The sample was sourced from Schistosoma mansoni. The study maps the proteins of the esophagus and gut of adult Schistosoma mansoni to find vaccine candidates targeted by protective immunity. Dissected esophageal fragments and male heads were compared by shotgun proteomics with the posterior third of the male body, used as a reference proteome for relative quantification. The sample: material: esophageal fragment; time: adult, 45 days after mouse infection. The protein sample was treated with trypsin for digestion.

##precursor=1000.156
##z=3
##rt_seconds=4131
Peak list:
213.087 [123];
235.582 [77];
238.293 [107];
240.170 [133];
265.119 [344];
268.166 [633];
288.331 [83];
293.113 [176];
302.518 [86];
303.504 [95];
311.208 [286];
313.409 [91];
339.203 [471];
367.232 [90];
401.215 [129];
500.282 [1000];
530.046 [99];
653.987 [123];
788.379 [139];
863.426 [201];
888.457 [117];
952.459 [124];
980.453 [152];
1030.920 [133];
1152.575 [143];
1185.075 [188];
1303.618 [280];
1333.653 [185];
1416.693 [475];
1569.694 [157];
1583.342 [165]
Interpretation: YEPGLAPM[+15.9949]PERIPDLPDLDTFDVPER - weak
Neutral mass: 2997.446 Da
Peak annotations: 500.282 is y4; 268.166 is int. PGL; 1416.693 is y12; 339.203 is int. PGLA; 265.119 is a2; 1303.618 is y11; 863.426 is y7; 293.113 is b2; 401.215 is y3